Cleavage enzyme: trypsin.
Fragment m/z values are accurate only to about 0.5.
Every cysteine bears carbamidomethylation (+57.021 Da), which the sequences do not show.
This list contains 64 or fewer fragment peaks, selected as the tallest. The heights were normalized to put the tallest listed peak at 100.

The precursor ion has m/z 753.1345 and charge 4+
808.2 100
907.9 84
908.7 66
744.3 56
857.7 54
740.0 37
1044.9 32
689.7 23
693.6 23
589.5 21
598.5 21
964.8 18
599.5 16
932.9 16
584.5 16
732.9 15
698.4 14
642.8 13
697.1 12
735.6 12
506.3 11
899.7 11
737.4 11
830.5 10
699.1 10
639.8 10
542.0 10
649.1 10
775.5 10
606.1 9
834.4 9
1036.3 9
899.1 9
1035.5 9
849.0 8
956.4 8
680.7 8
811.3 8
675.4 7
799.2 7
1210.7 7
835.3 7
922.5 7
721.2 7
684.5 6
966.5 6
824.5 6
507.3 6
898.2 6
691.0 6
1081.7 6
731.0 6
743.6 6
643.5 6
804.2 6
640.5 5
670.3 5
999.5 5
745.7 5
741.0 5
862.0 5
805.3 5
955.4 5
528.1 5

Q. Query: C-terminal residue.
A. It is lysine (K).

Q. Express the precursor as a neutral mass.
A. Computed: 3008.509 Da. Method: (m/z − 1.00728) × 4.

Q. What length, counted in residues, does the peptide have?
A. The peptide is 28 residues long.

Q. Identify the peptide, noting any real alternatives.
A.
1) LTGHIGPVM(ox)CLTVTQTSNQHDLVVTGSK (firm, 99%)

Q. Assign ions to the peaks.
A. 542.0 = b10²⁺ | 598.5 = b11²⁺ | 642.8 = y12²⁺ | 649.1 = b12²⁺ | 693.6 = y13²⁺ | 698.4 = b13²⁺ | 740.0 = b14-H2O²⁺ or y20-H2O³⁺ | 775.5 = b8 | 808.2 = y15²⁺ | 830.5 = y23³⁺ | 857.7 = y16²⁺ | 907.9 = y17²⁺ | 922.5 = b9 | 964.8 = y18²⁺ | 1044.9 = y19²⁺ | 1210.7 = b22²⁺

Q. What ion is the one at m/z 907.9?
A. What appears at m/z 907.9 is y17²⁺, namely the last 17 residues (TVTQTSNQHDLVVTGSK), charge 2+.